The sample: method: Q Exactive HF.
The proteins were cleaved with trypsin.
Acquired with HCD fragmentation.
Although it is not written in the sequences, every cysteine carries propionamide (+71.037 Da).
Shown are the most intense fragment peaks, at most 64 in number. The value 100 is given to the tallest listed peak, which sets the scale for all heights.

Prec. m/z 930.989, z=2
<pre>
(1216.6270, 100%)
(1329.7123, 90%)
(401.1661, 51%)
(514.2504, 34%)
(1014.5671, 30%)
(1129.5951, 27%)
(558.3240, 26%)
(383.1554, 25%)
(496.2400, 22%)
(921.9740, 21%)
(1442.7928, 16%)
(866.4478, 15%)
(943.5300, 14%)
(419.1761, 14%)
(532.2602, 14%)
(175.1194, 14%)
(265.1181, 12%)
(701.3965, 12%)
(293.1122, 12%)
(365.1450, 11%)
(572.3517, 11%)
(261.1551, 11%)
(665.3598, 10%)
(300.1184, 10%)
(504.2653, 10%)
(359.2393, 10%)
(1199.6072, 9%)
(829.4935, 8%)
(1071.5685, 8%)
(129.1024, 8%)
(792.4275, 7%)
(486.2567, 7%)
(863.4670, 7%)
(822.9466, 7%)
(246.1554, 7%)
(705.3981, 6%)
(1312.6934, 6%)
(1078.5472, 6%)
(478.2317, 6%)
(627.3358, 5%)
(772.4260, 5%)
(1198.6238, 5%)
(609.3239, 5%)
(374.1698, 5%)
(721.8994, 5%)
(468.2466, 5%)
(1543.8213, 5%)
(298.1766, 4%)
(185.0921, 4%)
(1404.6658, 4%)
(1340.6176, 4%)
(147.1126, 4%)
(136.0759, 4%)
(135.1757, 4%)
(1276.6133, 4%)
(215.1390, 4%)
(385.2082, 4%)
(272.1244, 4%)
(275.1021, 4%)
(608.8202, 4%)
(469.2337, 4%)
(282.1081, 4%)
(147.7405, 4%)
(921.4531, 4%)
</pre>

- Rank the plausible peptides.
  {"ESTTIISDANKENVLAR": "99%"}

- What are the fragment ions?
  [(175.1194, "y1"), (215.1390, "internal TI"), (246.1554, "y2"), (300.1184, "b3-H2O"), (359.2393, "y3"), (401.1661, "b4-H2O"), (419.1761, "b4"), (504.2653, "a5"), (514.2504, "b5-H2O"), (532.2602, "b5"), (572.3517, "y5"), (608.8202, "y11²⁺"), (609.3239, "y11²⁺ iso1"), (627.3358, "b6-H2O"), (665.3598, "y12²⁺"), (701.3965, "y6"), (721.8994, "y13²⁺"), (772.4260, "y14²⁺"), (822.9466, "y15²⁺"), (829.4935, "y7"), (921.9740, "prec-H2O²⁺"), (943.5300, "y8"), (1014.5671, "y9"), (1129.5951, "y10"), (1198.6238, "y11-H2O"), (1199.6072, "y11-NH3"), (1216.6270, "y11"), (1312.6934, "y12-NH3"), (1329.7123, "y12"), (1442.7928, "y13")]

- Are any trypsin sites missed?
  Cleavage was missed after K11, for a total of 1.

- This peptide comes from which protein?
  Chaperonin GroEL (groEL, G9FI54, Phaeocystis antarctica), residues 329 to 345 (not unique: other genes encoding it, 1).

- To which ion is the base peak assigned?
  m/z 1216.6270, ion y11, the last 11 residues (SDANKENVLAR), charge 1+.

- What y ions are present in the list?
  y1, y2, y3, y5, y6, y7, y8, y9, y10, y11, y12, y13, y14 and y15.